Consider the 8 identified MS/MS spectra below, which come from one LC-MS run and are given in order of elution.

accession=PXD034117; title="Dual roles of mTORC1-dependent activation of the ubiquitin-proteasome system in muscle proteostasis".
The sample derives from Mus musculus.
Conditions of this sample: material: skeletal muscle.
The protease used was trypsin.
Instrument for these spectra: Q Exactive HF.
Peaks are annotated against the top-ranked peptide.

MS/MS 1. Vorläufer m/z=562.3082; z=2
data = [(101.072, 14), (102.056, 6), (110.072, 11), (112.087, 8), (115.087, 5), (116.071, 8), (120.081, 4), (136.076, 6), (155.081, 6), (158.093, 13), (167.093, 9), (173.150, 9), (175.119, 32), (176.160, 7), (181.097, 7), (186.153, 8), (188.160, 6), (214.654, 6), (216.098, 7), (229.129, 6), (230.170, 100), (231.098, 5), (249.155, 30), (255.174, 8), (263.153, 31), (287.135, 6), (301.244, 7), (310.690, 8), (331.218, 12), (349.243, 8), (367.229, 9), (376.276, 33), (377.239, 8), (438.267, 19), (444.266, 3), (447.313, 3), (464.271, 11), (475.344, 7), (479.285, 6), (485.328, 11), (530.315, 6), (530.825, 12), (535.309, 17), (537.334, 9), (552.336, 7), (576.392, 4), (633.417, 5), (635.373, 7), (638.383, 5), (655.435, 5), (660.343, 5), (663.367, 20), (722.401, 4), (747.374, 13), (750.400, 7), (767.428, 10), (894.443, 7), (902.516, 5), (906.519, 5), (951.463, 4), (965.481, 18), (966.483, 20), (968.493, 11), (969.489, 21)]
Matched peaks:
175.119	y1 +R
660.343	y6
747.374	y7 +S
377.239	b1 +(+229.16)-F
464.271	b2 +S
535.309	b3 +A
663.367	b4 +Q
750.400	b5 +S
158.093	y1-NH3
229.129	y2-NH3
349.243	a1
635.373	a4
722.401	a5
101.072	imm Q
112.087	imm R-NH3
120.081	imm F
230.170	whole tag
Best hit: (+229.16)-FSAQSQAR
Probability: 0.99
Modified residues: a TMT 6/10/11-plex tag on the N-terminus | Mass error: +3.0 ppm | Bonds covered: 6 of 7 | Observed mass: 1122.602 Da

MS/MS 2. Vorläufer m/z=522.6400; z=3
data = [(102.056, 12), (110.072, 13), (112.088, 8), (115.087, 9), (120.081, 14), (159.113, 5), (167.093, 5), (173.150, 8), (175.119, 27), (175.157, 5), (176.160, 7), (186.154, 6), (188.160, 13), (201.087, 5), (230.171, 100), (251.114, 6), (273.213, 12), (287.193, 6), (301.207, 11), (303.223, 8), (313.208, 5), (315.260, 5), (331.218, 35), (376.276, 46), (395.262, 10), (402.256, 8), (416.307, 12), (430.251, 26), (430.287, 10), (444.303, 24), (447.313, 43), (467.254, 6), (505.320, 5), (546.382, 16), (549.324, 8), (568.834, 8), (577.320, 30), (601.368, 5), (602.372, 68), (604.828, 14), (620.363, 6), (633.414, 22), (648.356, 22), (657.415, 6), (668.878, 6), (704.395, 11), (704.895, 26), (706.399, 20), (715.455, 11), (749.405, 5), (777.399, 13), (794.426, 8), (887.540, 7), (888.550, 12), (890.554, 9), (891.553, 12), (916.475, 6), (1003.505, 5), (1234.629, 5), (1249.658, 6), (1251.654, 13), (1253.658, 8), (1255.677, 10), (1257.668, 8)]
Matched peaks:
376.276	y1 +K(+229.16)
447.313	y2 +A
546.382	y3 +V
633.414	y4 +S
395.262	y5 2+ +R
568.834	y8 2+ +FAE
301.207	b1 +(+229.16)-A
430.251	b2 +E
577.320	b3 +F
648.356	b4 +A
777.399	b5 +E
467.254	b6 2+ +R
430.287	y2-NH3
916.475	b6-NH3
1003.505	b7-NH3
273.213	a1
402.256	a2
549.324	a3
620.363	a4
749.405	a5
102.056	imm E
112.088	imm R-NH3
120.081	imm F
230.171	whole tag
Best hit: (+229.16)-AEFAERSVAK(+229.16)
Probability: 0.99
Modified residues: a TMT 6/10/11-plex tag on the N-terminus and a TMT 6/10/11-plex tag on K10 | Mass error: +0.2 ppm | Bonds covered: 9 of 9 | Observed mass: 1564.898 Da

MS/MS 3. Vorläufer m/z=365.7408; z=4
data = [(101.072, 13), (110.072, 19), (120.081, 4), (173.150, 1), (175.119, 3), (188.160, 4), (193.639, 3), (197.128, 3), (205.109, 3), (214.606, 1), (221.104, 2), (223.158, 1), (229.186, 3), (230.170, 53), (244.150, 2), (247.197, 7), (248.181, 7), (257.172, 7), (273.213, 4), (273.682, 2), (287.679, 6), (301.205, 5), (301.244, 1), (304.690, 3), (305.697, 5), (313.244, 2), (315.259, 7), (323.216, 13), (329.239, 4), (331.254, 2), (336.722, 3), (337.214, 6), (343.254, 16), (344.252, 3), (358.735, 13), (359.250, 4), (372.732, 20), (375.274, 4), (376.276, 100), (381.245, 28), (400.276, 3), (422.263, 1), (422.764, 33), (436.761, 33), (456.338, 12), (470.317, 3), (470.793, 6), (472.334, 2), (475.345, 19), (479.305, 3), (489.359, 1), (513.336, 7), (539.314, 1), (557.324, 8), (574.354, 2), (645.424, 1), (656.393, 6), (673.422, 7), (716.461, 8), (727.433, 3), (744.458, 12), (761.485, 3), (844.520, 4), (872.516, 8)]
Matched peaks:
376.276	y1 +K(+229.16)
475.345	y2 +V
193.639	b1 2+ +(+229.16)-R
574.354	b3 +ST
287.679	b3 2+
673.422	b4 +V
337.214	b4 2+
744.458	b5 +A
372.732	b5 2+
872.516	b6 +Q
436.761	b6 2+
359.250	y1-NH3
557.324	b3-NH3
656.393	b4-NH3
727.433	b5-NH3
645.424	a4
716.461	a5
844.520	a6
101.072	imm Q
230.170	whole tag
Best hit: (+229.16)-RSTVAQLVK(+229.16)
Probability: 0.99
Modified residues: a TMT 6/10/11-plex tag on the N-terminus and a TMT 6/10/11-plex tag on K9 | Mass error: +3.6 ppm | Bonds covered: 7 of 8 | Observed mass: 1458.934 Da

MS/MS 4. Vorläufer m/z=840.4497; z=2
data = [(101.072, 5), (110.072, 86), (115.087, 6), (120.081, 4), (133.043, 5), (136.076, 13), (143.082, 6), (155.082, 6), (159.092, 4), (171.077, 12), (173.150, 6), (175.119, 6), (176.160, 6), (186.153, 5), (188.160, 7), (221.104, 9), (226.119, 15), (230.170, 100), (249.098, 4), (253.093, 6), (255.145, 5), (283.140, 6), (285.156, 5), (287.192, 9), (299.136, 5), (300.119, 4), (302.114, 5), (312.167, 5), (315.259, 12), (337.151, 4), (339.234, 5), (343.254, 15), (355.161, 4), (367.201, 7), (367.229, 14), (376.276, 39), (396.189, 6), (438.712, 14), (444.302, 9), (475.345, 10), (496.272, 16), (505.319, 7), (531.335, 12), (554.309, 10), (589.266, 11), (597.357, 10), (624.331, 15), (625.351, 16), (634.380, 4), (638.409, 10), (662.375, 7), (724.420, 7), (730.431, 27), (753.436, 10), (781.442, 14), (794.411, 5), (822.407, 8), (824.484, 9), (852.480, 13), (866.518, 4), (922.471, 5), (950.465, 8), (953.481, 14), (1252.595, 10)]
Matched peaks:
376.276	y1 +K(+229.16)
505.319	y2 +E
730.431	y4 +PQ
343.254	b1 +(+229.16)-L
444.302	b2 +T
531.335	b3 +S
662.375	b4 +M
822.407	b5 +C(+57.02)
950.465	b6 +Q
315.259	a1
634.380	a4
794.411	a5
922.471	a6
101.072	imm Q
133.043	imm C(cam)
230.170	whole tag
Best hit: (+229.16)-LTSMC(+57.02)QPQEK(+229.16)
Probability: 0.99
Modified residues: a TMT 6/10/11-plex tag on the N-terminus, carbamidomethylation on C5 and a TMT 6/10/11-plex tag on K10 | Mass error: +3.6 ppm | Bonds covered: 8 of 9 | Observed mass: 1678.885 Da

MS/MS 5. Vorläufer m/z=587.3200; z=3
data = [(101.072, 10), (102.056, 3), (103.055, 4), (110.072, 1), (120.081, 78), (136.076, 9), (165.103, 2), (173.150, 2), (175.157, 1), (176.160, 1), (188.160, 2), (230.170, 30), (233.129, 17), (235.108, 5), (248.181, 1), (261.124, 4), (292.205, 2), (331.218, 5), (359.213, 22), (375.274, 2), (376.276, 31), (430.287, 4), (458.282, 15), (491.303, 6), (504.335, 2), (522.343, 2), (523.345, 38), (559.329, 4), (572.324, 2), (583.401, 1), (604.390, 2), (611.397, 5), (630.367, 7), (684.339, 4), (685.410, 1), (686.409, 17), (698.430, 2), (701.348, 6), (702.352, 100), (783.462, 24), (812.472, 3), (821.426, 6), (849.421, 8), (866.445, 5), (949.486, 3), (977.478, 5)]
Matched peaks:
376.276	y1 +K(+229.16)
523.345	y2 +F
686.409	y3 +Y
783.462	y4 +P
359.213	b1 +(+229.16)-E
458.282	b2 +V
702.352	b4 +ED
849.421	b5 +F
977.478	b6 +Q
684.339	b4-H2O
331.218	a1
430.287	a2
559.329	a3
821.426	a5
949.486	a6
233.129	int. PY-CO
261.124	int. PY
101.072	imm Q
102.056	imm E
120.081	imm F
136.076	imm Y
230.170	whole tag
Best hit: (+229.16)-EVEDFQPYFK(+229.16)
Probability: 0.99
Modified residues: a TMT 6/10/11-plex tag on the N-terminus and a TMT 6/10/11-plex tag on K10 | Mass error: +8.4 ppm | Bonds covered: 8 of 9 | Observed mass: 1758.938 Da

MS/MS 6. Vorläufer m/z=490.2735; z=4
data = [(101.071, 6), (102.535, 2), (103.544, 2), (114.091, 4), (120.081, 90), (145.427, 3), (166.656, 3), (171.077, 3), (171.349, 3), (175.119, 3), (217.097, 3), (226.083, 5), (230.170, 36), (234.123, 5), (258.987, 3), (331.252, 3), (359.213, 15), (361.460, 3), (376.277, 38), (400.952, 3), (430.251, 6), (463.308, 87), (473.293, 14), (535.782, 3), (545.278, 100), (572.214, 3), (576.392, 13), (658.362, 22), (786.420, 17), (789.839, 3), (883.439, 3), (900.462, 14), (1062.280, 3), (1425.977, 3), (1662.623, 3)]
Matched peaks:
376.277	y1 +K(+229.16)
463.308	y2 +S
576.392	y3 +I
359.213	b1 +(+229.16)-E
430.251	b2 +A
545.278	b3 +D
658.362	b4 +I
786.420	b5 +Q
900.462	b6 +N
883.439	b6-NH3
101.071	imm Q
120.081	imm F
230.170	whole tag
Best hit: (+229.16)-EADIQNFTSFISK(+229.16)
Probability: 0.99
Modified residues: a TMT 6/10/11-plex tag on the N-terminus and a TMT 6/10/11-plex tag on K13 | Mass error: +4.4 ppm | Bonds covered: 9 of 12 | Observed mass: 1957.065 Da

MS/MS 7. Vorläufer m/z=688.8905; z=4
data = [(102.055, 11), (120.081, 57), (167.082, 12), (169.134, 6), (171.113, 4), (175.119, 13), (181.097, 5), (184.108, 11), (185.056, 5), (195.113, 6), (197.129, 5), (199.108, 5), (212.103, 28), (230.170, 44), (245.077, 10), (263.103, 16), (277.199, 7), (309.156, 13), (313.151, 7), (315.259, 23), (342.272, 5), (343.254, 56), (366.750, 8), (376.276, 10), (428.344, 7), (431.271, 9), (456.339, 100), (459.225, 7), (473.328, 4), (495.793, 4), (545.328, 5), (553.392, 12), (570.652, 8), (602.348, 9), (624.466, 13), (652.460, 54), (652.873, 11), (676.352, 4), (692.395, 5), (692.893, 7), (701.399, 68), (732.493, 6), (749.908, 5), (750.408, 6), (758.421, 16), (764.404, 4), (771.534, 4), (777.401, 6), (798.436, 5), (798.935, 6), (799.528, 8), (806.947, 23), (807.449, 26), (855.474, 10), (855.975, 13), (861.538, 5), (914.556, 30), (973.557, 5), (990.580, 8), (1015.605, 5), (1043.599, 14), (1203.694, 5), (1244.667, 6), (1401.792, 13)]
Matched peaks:
175.119	y1 +R
732.493	y4 +SLK(+229.16)
366.750	y4 2+
861.538	y5 +E
431.271	y5 2+
990.580	y6 +E
495.793	y6 2+
545.328	y7 2+ +V
1203.694	y8 +N
602.348	y8 2+
652.873	y9 2+ +T
1401.792	y10 +P
701.399	y10 2+
758.421	y11 2+ +N
806.947	y12 2+ +P
855.474	y13 2+ +P
570.652	y13 3+
343.254	b1 +(+229.16)-I
456.339	b2 +L
553.392	b3 +P
652.460	b4 +V
799.528	b5 +F
914.556	b6 +D
1043.599	b7 +E
973.557	y6-NH3
692.395	y10-H2O 2+
692.893	y10-NH3 2+
749.908	y11-NH3 2+
798.436	y12-NH3 2+
315.259	a1
428.344	a2
624.466	a4
771.534	a5
1015.605	a7
169.134	int. PV-CO
171.113	int. PT-CO
181.097	int. PT-H2O
184.108	int. PN-CO
195.113	int. PP
197.129	int. PV
199.108	int. PT
212.103	int. PN
245.077	int. DE
263.103	int. FD
309.156	int. PPN
313.151	int. NPT
459.225	int. PVFD
102.055	imm E
120.081	imm F
230.170	whole tag
750.408	y11-NH3 2+ isotope
798.935	y12-NH3 2+ isotope
807.449	y12 2+ isotope
855.975	y13 2+ isotope
Best hit: (+229.16)-ILPVFDEPPNPTNVEESLK(+229.16)R
Probability: 0.99
Modified residues: a TMT 6/10/11-plex tag on the N-terminus and a TMT 6/10/11-plex tag on K19 | Mass error: +4.2 ppm | Bonds covered: 17 of 19 | Observed mass: 2751.533 Da

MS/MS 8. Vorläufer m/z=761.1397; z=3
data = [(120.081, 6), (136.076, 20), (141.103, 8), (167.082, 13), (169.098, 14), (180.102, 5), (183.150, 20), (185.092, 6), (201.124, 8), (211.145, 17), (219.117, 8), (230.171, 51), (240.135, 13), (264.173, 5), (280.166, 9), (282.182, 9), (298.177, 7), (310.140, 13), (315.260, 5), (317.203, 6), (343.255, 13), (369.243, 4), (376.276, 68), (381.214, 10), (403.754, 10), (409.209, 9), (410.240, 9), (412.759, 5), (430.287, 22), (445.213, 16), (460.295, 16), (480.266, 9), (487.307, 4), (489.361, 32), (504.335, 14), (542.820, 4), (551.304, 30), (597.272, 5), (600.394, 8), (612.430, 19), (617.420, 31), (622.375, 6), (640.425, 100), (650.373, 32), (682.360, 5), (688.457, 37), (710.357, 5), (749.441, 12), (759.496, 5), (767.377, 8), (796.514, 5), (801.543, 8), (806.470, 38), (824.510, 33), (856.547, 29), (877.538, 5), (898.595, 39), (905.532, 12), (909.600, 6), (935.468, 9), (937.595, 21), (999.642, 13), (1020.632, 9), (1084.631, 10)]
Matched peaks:
376.276	y1 +K(+229.16)
489.361	y2 +I
617.420	y3 +Q
688.457	y4 +A
801.543	y5 +L
898.595	y6 +P
999.642	y7 +T
343.255	b1 +(+229.16)-L
430.287	b2 +S
640.425	b4 +PL
824.510	b6 +PS
937.595	b7 +L
1084.631	b8 +M(+15.99)
600.394	y3-NH3
1020.632	b8-CH4SO
315.260	a1
612.430	a4
796.514	a6
909.600	a7
167.082	int. SP-H2O
183.150	int. PL-CO
185.092	int. SP
201.124	int. SL
211.145	int. PL
280.166	int. SPL-H2O
282.182	int. PLA
298.177	int. SPL
410.240	int. PLAQ
445.213	int. PSLM(+15.99)
230.171	whole tag
Best hit: (+229.16)-LSPLPSLM(+15.99)VVTPLAQIK(+229.16)
Probability: 0.99
Modified residues: a TMT 6/10/11-plex tag on the N-terminus, oxidation on M8 and a TMT 6/10/11-plex tag on K17 | Mass error: +3.3 ppm | Bonds covered: 13 of 16 | Observed mass: 2280.397 Da